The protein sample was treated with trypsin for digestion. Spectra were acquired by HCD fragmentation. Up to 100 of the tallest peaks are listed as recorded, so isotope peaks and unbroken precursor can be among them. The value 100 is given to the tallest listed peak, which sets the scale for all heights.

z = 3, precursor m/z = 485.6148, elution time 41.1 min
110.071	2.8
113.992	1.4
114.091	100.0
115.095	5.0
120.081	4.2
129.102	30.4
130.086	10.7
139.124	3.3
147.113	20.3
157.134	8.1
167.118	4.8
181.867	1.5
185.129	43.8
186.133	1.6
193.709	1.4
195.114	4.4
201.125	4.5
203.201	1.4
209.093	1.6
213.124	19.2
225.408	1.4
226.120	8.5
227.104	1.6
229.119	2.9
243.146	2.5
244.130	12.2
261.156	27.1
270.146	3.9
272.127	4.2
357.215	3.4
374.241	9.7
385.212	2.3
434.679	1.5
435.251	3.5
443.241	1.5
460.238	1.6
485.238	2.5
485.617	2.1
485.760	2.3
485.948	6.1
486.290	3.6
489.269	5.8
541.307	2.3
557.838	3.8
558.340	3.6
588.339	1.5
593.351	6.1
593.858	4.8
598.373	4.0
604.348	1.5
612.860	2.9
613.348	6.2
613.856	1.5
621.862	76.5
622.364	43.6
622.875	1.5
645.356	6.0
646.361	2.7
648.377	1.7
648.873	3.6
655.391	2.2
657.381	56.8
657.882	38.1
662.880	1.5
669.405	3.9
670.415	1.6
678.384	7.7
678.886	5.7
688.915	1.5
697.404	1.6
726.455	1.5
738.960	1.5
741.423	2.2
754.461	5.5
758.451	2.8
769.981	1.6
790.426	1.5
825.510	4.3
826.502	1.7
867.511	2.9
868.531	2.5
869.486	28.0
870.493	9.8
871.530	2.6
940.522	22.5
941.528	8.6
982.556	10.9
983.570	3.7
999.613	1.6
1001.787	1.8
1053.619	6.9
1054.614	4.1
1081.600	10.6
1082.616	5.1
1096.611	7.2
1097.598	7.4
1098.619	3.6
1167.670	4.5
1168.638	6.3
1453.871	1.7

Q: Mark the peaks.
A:
y1 +K 147.113
y2 +N 261.156
y3 +I 374.241
y4 +D 489.269
y5 +V 588.339
y6 +G 645.356
y7 +I 758.451
y8 +I 871.530
y10 2+ +SR 557.838
y11 2+ +A 593.351
y12 2+ +G 621.862
y13 2+ +A 657.381
b2 +[Acetyl]-VA 213.124
b3 +G 270.146
b7 697.404
b9 +IG 867.511
b11 +VD 1081.600
b11 2+ 541.307
y1-H2O 129.102
y1-NH3 130.086
y2-H2O 243.146
y2-NH3 244.130
y3-NH3 357.215
y7-NH3 741.423
y11-H2O 1167.670
y12-H2O 2+ 612.860
y12-NH3 2+ 613.348
y13-H2O 2+ 648.377
y13-NH3 2+ 648.873
b2-H2O 195.114
a1 114.091
a2 185.129
a7 669.405
precursor 3+ 485.617
internal DI-CO 201.125
internal DI 229.119
internal GVD 272.127
internal IGVD 385.212
a1 isotope 115.095
a2 isotope 186.133
y10 2+ isotope 558.340
y11 2+ isotope 593.858
y12 2+ isotope 622.364
y6 isotope 646.361
y13 2+ isotope 657.882

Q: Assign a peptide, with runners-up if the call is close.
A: {"[Acetyl]-VAGASRIIGVDINK": 0.99}

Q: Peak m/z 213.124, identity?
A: The signal at m/z 213.124 is annotated b2: the first 2 residues (VA), charge 1+.

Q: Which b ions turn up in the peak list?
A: b2, b3, b7, b9 and b11.

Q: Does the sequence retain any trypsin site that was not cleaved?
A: 1, after R6.